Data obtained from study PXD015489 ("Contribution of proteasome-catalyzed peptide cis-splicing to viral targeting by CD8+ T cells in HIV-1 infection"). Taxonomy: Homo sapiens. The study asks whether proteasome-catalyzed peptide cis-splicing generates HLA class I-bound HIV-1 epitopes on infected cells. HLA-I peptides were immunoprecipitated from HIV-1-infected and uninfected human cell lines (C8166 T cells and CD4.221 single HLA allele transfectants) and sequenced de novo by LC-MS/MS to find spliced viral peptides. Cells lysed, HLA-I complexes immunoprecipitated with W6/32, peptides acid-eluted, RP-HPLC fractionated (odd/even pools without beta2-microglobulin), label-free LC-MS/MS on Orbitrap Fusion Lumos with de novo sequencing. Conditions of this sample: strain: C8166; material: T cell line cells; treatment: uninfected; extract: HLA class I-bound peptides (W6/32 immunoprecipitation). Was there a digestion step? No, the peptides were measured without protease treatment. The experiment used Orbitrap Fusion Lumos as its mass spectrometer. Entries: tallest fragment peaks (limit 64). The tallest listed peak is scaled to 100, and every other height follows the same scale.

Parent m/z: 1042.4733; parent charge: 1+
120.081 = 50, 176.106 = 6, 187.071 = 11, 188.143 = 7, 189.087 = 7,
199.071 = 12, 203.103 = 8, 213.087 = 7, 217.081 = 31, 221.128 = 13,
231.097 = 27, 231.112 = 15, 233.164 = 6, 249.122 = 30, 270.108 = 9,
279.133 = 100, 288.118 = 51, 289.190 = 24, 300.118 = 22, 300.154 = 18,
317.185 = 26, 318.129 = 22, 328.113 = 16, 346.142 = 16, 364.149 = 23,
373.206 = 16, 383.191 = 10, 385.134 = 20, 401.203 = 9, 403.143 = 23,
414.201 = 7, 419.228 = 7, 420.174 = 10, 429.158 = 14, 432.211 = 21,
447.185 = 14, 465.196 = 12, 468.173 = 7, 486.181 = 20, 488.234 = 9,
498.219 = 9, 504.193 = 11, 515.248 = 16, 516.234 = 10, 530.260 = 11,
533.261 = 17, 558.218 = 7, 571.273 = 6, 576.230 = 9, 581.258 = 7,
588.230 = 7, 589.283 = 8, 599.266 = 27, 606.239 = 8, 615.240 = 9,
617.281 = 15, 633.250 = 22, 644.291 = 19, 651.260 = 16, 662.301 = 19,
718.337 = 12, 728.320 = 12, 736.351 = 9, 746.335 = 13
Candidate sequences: {"FTDTEGLPY": "very high"}
Mods: none
Chemical formula: C48H67N9O17
Theoretical neutral mass: 1041.4655 Da
Mass error: +0.5 ppm
Cleavages seen: 5 of 8
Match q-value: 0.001
Protein: Krueppel-like factor 5 (KLF5, Q13887)
Position in protein: 124-132
Order taken from the database: F1-T2, E5-G6, P8-Y9
Peak assignments: imm(F) (120.08) | a2 (221.13) | b2 (249.12) | internal-TEG-H2O (270.11) | y2 (279.13) | internal-TEG (288.12) | internal-TDT-H2O (300.12) | internal-EGL (300.15) | internal-TDT (318.13) | b3 (364.15) | internal-TEGL (401.20) | internal-DTEG (403.14) | b4-H2O (447.19) | b4 (465.20) | b5-H2O (576.23) | b6-H2O (633.25) | b6 (651.26) | b7-H2O (746.34)